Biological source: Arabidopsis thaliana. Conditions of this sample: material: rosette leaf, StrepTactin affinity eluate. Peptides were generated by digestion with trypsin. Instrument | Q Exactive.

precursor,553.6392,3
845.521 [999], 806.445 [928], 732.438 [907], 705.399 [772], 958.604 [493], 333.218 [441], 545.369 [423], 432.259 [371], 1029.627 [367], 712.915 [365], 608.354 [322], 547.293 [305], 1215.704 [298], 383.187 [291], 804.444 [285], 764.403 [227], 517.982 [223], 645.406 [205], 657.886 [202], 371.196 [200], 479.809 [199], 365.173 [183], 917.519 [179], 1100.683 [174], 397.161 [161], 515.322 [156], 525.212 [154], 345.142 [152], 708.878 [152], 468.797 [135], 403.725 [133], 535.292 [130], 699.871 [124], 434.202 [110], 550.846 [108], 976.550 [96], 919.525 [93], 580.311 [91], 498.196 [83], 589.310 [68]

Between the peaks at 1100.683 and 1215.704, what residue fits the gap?
gap=115.021; residue=aspartate (D); residue mass=115.027

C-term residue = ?
Arginine (R)

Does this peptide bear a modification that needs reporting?
No modifications to list.

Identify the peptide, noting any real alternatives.
* SEQVDAALLSTQLKR, 0.99

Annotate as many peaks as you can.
{"y7": 845.521, "y6": 732.438, "y8": 958.604, "y9": 1029.627, "y13-18^2": 712.915, "y11^2": 608.354, "y11": 1215.704, "y5": 645.406, "y12^2": 657.886, "y8^2": 479.809, "y10": 1100.683, "y9^2": 515.322, "b3": 345.142, "y10^2": 550.846}

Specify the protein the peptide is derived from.
Vesicle-fusing ATPase (NSF, Q9M0Y8), residues 116 to 130 (not unique: other genes encoding it, 2).